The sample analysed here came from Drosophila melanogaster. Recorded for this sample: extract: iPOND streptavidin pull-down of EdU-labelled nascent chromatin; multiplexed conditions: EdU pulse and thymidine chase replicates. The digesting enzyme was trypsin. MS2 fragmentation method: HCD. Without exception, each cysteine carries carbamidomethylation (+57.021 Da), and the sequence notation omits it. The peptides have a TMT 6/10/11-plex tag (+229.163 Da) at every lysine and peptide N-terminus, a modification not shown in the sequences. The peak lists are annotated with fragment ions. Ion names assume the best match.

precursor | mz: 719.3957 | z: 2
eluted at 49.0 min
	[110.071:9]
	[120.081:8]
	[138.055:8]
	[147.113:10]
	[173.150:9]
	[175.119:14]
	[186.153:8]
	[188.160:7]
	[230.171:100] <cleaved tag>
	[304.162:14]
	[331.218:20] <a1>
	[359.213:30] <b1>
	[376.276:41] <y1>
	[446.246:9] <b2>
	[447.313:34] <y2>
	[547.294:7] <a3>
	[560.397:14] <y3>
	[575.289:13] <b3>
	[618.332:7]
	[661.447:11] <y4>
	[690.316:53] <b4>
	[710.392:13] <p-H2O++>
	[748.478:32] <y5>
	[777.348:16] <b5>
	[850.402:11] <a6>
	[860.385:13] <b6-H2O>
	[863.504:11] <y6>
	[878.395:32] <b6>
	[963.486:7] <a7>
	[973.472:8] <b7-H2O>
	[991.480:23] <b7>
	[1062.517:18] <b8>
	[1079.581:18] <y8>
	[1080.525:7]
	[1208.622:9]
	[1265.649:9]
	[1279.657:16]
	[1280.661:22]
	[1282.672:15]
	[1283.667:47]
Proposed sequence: ESEDSTLAK
Assignment confidence: very strong, 99%
Runners-up: nothing close
Modified residues: only the fixed ones | Chemical formula: C55[13C]8H106N12[15N]2O23 | Calculated monoisotopic mass: 1436.7764 Da | Mass error: +0.3 ppm | Share of listed intensity explained: 71% | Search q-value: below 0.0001